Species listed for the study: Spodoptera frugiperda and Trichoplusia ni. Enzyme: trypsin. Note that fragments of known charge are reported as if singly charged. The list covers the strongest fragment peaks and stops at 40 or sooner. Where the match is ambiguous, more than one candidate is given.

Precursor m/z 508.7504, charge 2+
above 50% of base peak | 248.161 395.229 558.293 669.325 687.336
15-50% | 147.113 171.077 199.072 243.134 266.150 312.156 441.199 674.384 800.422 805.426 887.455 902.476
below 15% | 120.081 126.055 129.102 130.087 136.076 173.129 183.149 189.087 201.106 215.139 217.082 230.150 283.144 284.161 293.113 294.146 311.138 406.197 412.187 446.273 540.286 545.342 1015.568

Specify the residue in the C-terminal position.
Lysine (K)

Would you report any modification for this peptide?
Modifications to report: none.

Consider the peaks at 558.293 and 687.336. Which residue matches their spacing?
Between the peaks lies a gap of 129.043, matching glutamate (E), for which the residue mass is 129.043.

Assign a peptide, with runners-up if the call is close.
1. ESLEYFTK	99%

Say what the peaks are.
{"120.081": "imm(F)", "129.102": "y1-H2O", "130.087": "y1-NH3", "136.076": "imm(Y)", "147.113": "y1", "189.087": "a2", "199.072": "b2-H2O", "215.139": "internal-LE-CO", "217.082": "b2", "230.150": "y2-H2O", "243.134": "internal-LE", "248.161": "y2", "283.144": "internal-YF-CO", "293.113": "internal-EY", "311.138": "internal-YF", "312.156": "b3-H2O", "395.229": "y3", "406.197": "internal-LEY", "412.187": "internal-YFT", "441.199": "b4-H2O", "540.286": "y4-H2O", "558.293": "y4", "669.325": "y5-H2O", "687.336": "y5", "800.422": "y6", "887.455": "y7"}

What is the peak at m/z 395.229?
What appears at m/z 395.229 is y3, namely the last 3 residues (FTK), charge 1+.

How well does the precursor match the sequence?
The error is 0.0 ppm relative to the theoretical m/z of 508.7504.

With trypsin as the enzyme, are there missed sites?
None present.

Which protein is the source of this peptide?
Glucosidase 2 subunit beta (LOC113496754, A0A7E5VUD8, Trichoplusia ni), residues 227 to 234.